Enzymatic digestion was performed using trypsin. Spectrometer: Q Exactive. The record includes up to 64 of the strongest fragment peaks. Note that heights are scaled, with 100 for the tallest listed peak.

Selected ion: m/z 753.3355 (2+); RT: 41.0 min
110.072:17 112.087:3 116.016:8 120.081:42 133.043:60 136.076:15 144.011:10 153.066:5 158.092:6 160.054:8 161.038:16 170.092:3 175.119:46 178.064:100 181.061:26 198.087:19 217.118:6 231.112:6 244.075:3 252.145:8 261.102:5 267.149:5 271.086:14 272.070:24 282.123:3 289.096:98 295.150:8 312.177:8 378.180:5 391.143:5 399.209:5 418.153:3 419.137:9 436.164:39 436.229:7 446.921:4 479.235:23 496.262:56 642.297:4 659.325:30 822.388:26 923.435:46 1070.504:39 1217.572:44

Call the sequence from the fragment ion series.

The 2+ precursor at m/z 753.3355 corresponds to a neutral mass of 1504.656 Da.

y ions read from the C-terminal end; the starting point is water plus a proton (19.018):
y1 175.119: +156.101 = R
y2 312.177: +137.058 = H
y3 399.209: +87.032 = S
y4 496.262: +97.053 = P
y5 659.325: +163.063 = Y
y6 822.388: +163.063 = Y
y7 923.435: +101.047 = T
y8 1070.504: +147.069 = F
y9 1217.572: +147.068 = F
Remaining mass between the last y ion and MH+: 288.09 = maybe C(+57.02) + Q; order not shown

b ions: N-terminus first, starting mass one proton (1.007):
b2 289.096: +288.089 = maybe C(+57.02) + Q; order not shown
b3 436.164: +147.068 = F

Reading, N- to C-terminus: {288.089}FFTYYPSHR (unresolved stretches are given as masses).

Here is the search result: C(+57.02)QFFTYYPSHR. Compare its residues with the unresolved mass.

Gap 288.089 -> C(+57.02)Q (288.089)
The whole peptide comes to 1504.656 Da, against 1504.656 measured.

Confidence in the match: confident, 99%
What each peak is: 289.096: b2, 133.043: a1, 496.262: y4, 923.435: y7, 175.119: y1, 1217.572: y9, 120.081: Imm-F, 1070.504: y8, 436.164: b3, 659.325: y5, 822.388: y6, 272.070: b2-NH3, 479.235: y4-NH3, 110.072: Imm-H, 136.076: Imm-Y, 271.086: b2-H2O, 419.137: b3-NH3, 312.177: y2, 295.150: y2-NH3, 158.092: y1-NH3, 261.102: a2, 399.209: y3, 642.297: y5-NH3, 418.153: b3-H2O, 112.087: Imm-R-NH3